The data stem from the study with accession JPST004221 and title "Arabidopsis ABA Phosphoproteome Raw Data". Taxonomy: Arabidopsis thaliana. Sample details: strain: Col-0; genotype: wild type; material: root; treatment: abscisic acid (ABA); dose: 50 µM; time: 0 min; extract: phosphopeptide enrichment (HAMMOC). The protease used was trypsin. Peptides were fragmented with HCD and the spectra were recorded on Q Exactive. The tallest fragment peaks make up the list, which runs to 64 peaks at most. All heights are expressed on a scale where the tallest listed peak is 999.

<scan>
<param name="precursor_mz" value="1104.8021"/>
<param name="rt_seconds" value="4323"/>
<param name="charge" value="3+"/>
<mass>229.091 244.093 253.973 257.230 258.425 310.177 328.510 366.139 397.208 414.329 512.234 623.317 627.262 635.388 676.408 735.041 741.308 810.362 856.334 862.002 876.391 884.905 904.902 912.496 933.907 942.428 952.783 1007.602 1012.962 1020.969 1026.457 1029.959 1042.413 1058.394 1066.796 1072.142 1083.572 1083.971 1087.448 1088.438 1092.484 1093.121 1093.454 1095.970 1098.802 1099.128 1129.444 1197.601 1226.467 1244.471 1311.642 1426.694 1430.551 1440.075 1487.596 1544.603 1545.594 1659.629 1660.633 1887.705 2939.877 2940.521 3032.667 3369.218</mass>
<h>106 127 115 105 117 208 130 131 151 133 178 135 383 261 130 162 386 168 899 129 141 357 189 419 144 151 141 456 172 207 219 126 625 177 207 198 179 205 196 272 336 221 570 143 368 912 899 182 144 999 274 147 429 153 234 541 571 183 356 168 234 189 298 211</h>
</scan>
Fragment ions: {"y2+": 310.177, "y3+": 397.208, "y4+": 512.234, "y5+": 627.262, "b6+": 635.388, "y6+": 741.308, "y7+": 856.334, "b17-NH3++": 876.391, "b17++": 884.905, "b18-NH3++": 904.902, "b9+": 912.496, "b20-NH3++": 1026.457, "y8+": 1042.413, "y18++": 1058.394, "b21-NH3++": 1083.971, "b21++": 1092.484, "prec-H2O+++": 1098.802, "prec-NH3+++": 1099.128, "y9+": 1129.444, "b12+": 1197.601, "y10-H2O+": 1226.467, "y10+": 1244.471, "b13+": 1311.642, "y11+": 1430.551, "y13+": 1544.603, "y13+ M+1": 1545.594, "y14+": 1659.629, "y14+ M+1": 1660.633, "y16+": 1887.705}
Putative peptide: KPPLAQGGYGNNNNNNN(+0.98)GGWDSWDNDDSYK (good, 90%)
Modifications: deamidation on N17 | Monoisotopic mass: 3311.3776 Da | Share of listed intensity explained: 63% | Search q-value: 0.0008 | From protein: Probable ADP-ribosylation factor GTPase-activating protein AGD6 (AGD6, Q9M354) | Location: 132-161 | Protein's organism: Arabidopsis thaliana